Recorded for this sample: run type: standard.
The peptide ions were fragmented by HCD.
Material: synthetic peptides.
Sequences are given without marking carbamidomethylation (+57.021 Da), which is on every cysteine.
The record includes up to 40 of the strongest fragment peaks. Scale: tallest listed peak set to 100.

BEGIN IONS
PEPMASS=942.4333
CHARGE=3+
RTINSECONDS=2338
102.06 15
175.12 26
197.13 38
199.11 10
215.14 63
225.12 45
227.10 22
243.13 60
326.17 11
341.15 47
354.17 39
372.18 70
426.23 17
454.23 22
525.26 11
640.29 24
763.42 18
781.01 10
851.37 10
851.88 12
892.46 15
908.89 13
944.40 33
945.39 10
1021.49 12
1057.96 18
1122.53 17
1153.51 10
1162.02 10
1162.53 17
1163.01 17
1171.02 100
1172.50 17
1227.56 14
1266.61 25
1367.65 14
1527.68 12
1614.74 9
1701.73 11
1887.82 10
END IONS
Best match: ELELPENIADSSCTGSTEESEMLKR (0.99)
Molecular formula: C114H189N31O48S2 | Precursor mass error: +1.3 ppm | Backbone bonds with an ion: 16 of 24
Peak annotations:
175.12 → y1
763.42 → y6
892.46 → y7
1021.49 → y8
1122.53 → y9
1266.61 → y11
1367.65 → y12
1527.68 → y13
1614.74 → y14
1701.73 → y15
851.37 → y15²⁺
908.89 → y16²⁺
1887.82 → y17
944.40 → y17²⁺
1057.96 → y19²⁺
1171.02 → y21²⁺
1227.56 → y22²⁺
243.13 → b2
372.18 → b3
1162.02 → y21-H2O²⁺
225.12 → b2-H2O
354.17 → b3-H2O
102.06 → a1
215.14 → a2
199.11 → int. PE-CO
227.10 → int. PE
341.15 → int. PEN
454.23 → int. LPEN
525.26 → int. PENIA
640.29 → int. PENIAD
851.88 → y15²⁺ isotope
1162.53 → y21-H2O²⁺ isotope